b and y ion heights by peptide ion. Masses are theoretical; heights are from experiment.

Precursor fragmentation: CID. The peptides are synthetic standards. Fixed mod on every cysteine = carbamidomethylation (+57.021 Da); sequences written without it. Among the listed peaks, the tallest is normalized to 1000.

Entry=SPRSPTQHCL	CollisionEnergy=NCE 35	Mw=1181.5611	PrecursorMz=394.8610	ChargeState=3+
#peak_mz,norm. int.,Ion
132.102,32,y1
171.100,10,b3 2+
185.092,31,b2
214.616,23,b4 2+
263.143,104,b5 2+
279.129,29,y4 2+
292.133,356,y2
313.666,447,b6 2+
329.652,25,y5 2+
341.193,19,b3
377.696,121,b7 2+
378.179,121,y6 2+
421.695,21,y7 2+
428.225,114,b4
429.191,164,y3
446.225,226,b8 2+
499.745,402,y8 2+
525.278,39,b5
526.241,1000,b9 2+
548.272,521,y9 2+
557.250,427,y4
626.326,32,b6
658.298,88,y5
754.384,24,b7
755.350,20,y6
842.383,2,y7
891.443,1,b8
END

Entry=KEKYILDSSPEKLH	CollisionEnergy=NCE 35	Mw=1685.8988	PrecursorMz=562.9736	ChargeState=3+
#peak_mz,norm. int.,Ion
156.077,1,y1
199.132,22,y3 2+
258.145,32,b2
269.161,50,y2
275.155,11,b4 2+
312.179,442,y5 2+
331.697,15,b5 2+
355.695,119,y6 2+
386.240,37,b3
388.239,64,b6 2+
397.256,74,y3
399.211,342,y7 2+
445.753,245,b7 2+
456.725,58,y8 2+
489.269,78,b8 2+
513.267,101,y9 2+
526.298,103,y4
532.785,177,b9 2+
549.303,35,b4
569.809,38,y10 2+
581.311,25,b10 2+
623.351,1000,y5
645.832,79,b11 2+
651.340,127,y11 2+
662.387,105,b5
709.880,65,b12 2+
710.383,245,y6
715.388,163,y12 2+
766.422,831,b13 2+
775.471,223,b6
779.909,866,y13 2+
797.415,223,y7
890.498,262,b7
912.442,161,y8
977.530,43,b8
1025.526,36,y9
1064.562,101,b9
1138.610,5,y10
1161.615,4,b10
1290.658,10,b11
1301.674,4,y11
END

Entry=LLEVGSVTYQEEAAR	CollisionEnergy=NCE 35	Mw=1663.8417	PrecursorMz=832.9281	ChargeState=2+
#peak_mz,norm. int.,Ion
246.156,17,y2
317.193,43,y3
356.218,102,b3
446.236,70,y4
455.286,90,b4
484.228,19,y8 2+
512.308,50,b5
533.762,1,y9 2+
575.278,124,y5
577.278,10,y10 2+
599.340,75,b6
655.323,123,y12 2+
698.408,217,b7
703.337,233,y6
719.844,248,y13 2+
776.386,24,y14 2+
799.456,118,b8
866.400,325,y7
962.519,45,b9
967.448,1000,y8
1066.516,167,y9
1090.578,54,b10
1153.548,213,y10
1210.570,545,y11
1219.620,36,b11
1309.638,165,y12
1348.663,37,b12
1419.700,39,b13
1438.681,45,y13
1490.737,33,b14
1551.765,1,y14
END

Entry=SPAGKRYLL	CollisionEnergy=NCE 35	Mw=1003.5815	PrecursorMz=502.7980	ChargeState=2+
#peak_mz,norm. int.,Ion
185.092,163,b2
221.126,3,b5 2+
245.186,22,y2
256.129,176,b3
282.679,3,y4 2+
299.177,7,b6 2+
313.151,57,b4
346.726,22,y5 2+
375.237,120,y6 2+
380.709,47,b7 2+
408.249,61,y3
410.756,701,y7 2+
437.251,1000,b8 2+
441.246,54,b5
459.282,905,y8 2+
564.350,220,y4
597.347,59,b6
692.445,114,y5
749.467,884,y6
760.410,43,b7
820.504,418,y7
873.494,33,b8
917.557,11,y8
END

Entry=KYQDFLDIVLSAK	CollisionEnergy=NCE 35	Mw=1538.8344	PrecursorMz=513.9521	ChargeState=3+
#peak_mz,norm. int.,Ion
147.113,10,y1
153.095,4,y3 2+
209.637,10,y4 2+
210.616,16,b3 2+
218.150,80,y2
259.171,32,y5 2+
268.129,141,b4 2+
292.166,12,b2
305.182,284,y3
315.713,98,y6 2+
373.226,205,y7 2+
398.205,288,b6 2+
418.266,370,y4
420.224,58,b3
429.768,1000,y8 2+
455.719,220,b7 2+
503.303,236,y9 2+
535.251,30,b4
560.816,45,y10 2+
561.795,403,b9 2+
618.337,265,b10 2+
624.845,15,y11 2+
630.419,209,y6
661.853,139,b11 2+
682.320,323,b5
697.372,302,b12 2+
706.377,46,y12 2+
745.445,334,y7
795.404,140,b6
858.529,108,y8
910.430,135,b7
1023.515,31,b8
1122.583,22,b9
END

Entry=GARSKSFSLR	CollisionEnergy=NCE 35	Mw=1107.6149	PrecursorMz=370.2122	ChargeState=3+
#peak_mz,norm. int.,Ion
129.066,117,b2
143.087,6,b3 2+
175.119,146,y1
188.121,34,y3 2+
250.651,262,b5 2+
261.655,102,y4 2+
285.167,325,b3
288.203,160,y2
294.167,378,b6 2+
305.171,85,y5 2+
372.199,60,b4
375.235,677,y3
411.217,294,b8 2+
412.735,28,y7 2+
467.759,47,b9 2+
490.785,98,y8 2+
500.294,1000,b5
522.303,430,y4
526.304,10,y9 2+
587.326,37,b6
609.336,224,y5
734.394,2,b7
737.430,1,y6
821.426,1,b8
824.462,1,y7
END

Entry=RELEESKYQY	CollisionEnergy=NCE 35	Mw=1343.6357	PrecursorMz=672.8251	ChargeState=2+
#peak_mz,norm. int.,Ion
286.151,44,b2
310.140,164,y2
399.235,95,b3
409.190,6,y6 2+
436.727,18,b7 2+
473.203,146,y3
518.259,156,b8 2+
528.278,324,b4
530.253,1,y8 2+
582.288,477,b9 2+
594.775,5,y9 2+
601.298,113,y4
657.320,740,b5
688.330,170,y5
744.352,289,b6
817.373,85,y6
872.447,1000,b7
946.415,14,y7
1035.510,543,b8
1059.499,30,y8
1163.569,12,b9
1188.542,16,y9
END

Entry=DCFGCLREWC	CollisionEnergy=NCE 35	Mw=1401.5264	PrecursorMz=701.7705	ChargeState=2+
#peak_mz,norm. int.,Ion
276.065,169,b2
365.128,229,y2
382.181,6,y5 2+
423.133,89,b3
455.189,9,b7 2+
462.197,29,y6 2+
480.155,55,b4
490.707,10,y7 2+
494.170,61,y3
519.710,15,b8 2+
564.242,272,y8 2+
612.750,260,b9 2+
640.185,135,b5
644.257,157,y9 2+
650.271,561,y4
753.269,227,b6
763.356,310,y5
909.371,387,b7
923.386,229,y6
980.408,660,y7
1038.413,556,b8
1127.476,508,y8
1224.492,1000,b9
END